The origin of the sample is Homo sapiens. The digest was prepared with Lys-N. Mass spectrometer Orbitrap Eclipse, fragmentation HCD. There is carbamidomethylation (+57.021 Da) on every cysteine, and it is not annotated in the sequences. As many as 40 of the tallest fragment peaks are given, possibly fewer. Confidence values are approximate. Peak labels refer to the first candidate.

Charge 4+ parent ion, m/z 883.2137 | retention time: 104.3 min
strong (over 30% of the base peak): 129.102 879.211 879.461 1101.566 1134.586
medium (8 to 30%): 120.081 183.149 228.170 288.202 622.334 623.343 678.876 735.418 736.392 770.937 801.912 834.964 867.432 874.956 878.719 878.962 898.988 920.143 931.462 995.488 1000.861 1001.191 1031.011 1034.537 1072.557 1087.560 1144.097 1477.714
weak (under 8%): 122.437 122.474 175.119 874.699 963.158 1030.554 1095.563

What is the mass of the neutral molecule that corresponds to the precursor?
A neutral mass of 3528.826 Da follows from (m/z − 1.00728) × 4.

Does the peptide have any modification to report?
Negative.

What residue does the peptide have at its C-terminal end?
Arginine (R)

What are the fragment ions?
y1 +R at 175.119, y12 2+ at 623.343, y14 2+ +PE at 736.392, y15 2+ +M at 801.912, y16 2+ +M at 867.432, y17 2+ +Q at 931.462, y18 2+ +Q at 995.488, y19 2+ +A at 1031.011, y20 2+ +I at 1087.560, y21 2+ +L at 1144.097, y25 3+ at 920.143, y26 3+ +E at 963.158, y27 3+ +L at 1000.861, y28 3+ +T at 1034.537, y29 3+ +N at 1072.557, y30 3+ +S at 1101.566, y31 3+ +V at 1134.586, b2 +KV at 228.170, b11 2+ at 622.334, b12 2+ +L at 678.876, b13 2+ +I at 735.418, b14 2+ +A at 770.937, b15 2+ +Q at 834.964, b16 2+ +Q at 898.988, parent-H2O 4+ at 878.719, parent-NH3 4+ at 878.962, imm. F at 120.081, parent-NH3 4+ isotope at 879.211, parent-NH3 4+ 2nd isotope at 879.461, y27 3+ isotope at 1001.191

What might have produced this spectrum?
KVSNTLESRLDLIAQQMMPEVRGALFGANANR
Conf.: 99%